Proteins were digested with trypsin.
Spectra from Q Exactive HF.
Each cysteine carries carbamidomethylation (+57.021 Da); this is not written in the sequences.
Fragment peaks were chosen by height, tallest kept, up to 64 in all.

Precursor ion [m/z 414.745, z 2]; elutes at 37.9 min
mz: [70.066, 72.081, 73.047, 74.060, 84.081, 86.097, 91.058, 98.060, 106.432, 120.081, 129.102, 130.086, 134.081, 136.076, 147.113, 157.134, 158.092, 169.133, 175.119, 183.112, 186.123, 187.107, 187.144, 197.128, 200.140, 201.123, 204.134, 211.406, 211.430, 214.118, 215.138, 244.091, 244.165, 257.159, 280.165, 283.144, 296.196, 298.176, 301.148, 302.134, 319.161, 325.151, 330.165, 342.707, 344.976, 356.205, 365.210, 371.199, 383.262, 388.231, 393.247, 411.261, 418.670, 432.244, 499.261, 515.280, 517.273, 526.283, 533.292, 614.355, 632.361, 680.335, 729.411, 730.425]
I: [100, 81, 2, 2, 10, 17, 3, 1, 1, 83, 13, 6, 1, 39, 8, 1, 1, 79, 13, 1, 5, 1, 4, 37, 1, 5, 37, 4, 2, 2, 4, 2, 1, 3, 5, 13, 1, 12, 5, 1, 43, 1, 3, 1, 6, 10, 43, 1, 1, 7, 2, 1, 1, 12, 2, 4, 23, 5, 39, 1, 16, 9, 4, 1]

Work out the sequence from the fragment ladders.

With a charge of 2+, the precursor at m/z 414.745 amounts to 827.475 Da as a neutral molecule.

The y ladder begins at 19.018 (water plus a proton) and is read from the C-terminus:
y1 147.113: +128.095 = K
y2 204.134: +57.021 = G
y3 319.161: +115.027 = a mass that would fit D
y4 432.244: +113.083 = L/I
y5 533.292: +101.048 = T
y6 632.361: +99.069 = V
y7 729.411: +97.050 = P
Between the last y ion and the whole peptide (MH+): 99.07 = V

From the N-terminus, the b series, with one proton (1.007) as its origin:
b2 197.128: +196.121 = possibly P + V
b3 296.196: +99.068 = V

The steps fix VPVTL[115.027 Da]GK, where a mass stands for residues that they leave open. Mass does not tell L from I, so L stands for either.

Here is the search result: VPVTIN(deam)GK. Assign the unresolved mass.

115.027 = N(deam) (calculated 115.027)
Peptide mass: 827.475 Da (calculated).

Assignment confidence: 99%
Assignments: 70.066 (imm P); 72.081 (imm V); 169.133 (a2); 319.161 (y3); 365.210 (y7(2+)); 533.292 (y5); 197.128 (b2); 204.134 (y2); 86.097 (imm L/I); 632.361 (y6); 129.102 (y1-H2O); 432.244 (y4); 298.176 (internal-PVT); 356.205 (y7-H2O(2+)); 84.081 (imm K-NH3); 147.113 (y1); 130.086 (y1-NH3); 301.148 (y3-H2O); 526.283 (internal-PVTIN(deam)); 186.123 (y2-H2O); 280.165 (internal-PVT-H2O); 201.123 (internal-VT); 515.280 (y5-H2O); 187.144 (internal-TI-CO); 729.411 (y7); 215.138 (internal-TI); 330.165 (internal-TIN(deam)); 74.060 (imm T); 183.112 (internal-VT-H2O); 302.134 (y3-NH3); 296.196 (b3); 411.261 (internal-PVTI); 614.355 (y6-H2O); 187.107 (y2-NH3); 730.425 (y7 13C)